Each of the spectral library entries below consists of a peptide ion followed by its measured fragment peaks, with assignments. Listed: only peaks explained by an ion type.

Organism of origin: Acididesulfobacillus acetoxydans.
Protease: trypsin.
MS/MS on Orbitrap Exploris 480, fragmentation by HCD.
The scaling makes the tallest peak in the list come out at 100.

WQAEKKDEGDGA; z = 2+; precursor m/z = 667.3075
{147.077, 12} "y2"
{159.093, 89} "Imm-W"
{173.058, 4} "internal GD"
{244.095, 2} "y3-H2O"
{262.105, 3} "y3"
{287.152, 8} "a2"
{298.120, 38} "b2-NH3"
{301.116, 5} "y4-H2O"
{315.147, 37} "b2"
{386.185, 10} "b3"
{448.169, 2} "y5"
{457.282, 4} "internal AEKK"
{510.239, 7} "y10^2"
{515.228, 4} "b4"
{528.246, 6} "b9-NH3^2"
{536.760, 3} "b9^2"
{565.262, 16} "y11-H2O^2"
{565.757, 27} "y11-NH3^2"
{574.267, 18} "y11^2"
{585.760, 16} "b10-NH3^2"
{594.273, 25} "b10^2"
{614.270, 2} "b11-NH3^2"
{622.788, 3} "b11^2"
{626.297, 3} "b5-NH3"
{658.301, 14} "prec-H2O^2"
{658.795, 43} "prec-NH3^2"
{691.291, 19} "y7"
{802.366, 4} "y8-NH3"
{819.391, 22} "y8"
{869.417, 5} "b7-NH3"
{886.442, 5} "b7"
{930.418, 11} "y9-H2O"
{948.432, 20} "y9"
{1001.459, 16} "y10-H2O"
{1015.498, 4} "b8"
{1019.469, 100} "y10"
{1129.523, 4} "y11-H2O"
{1130.507, 14} "y11-NH3"
{1147.534, 8} "y11"
Confidence: 99%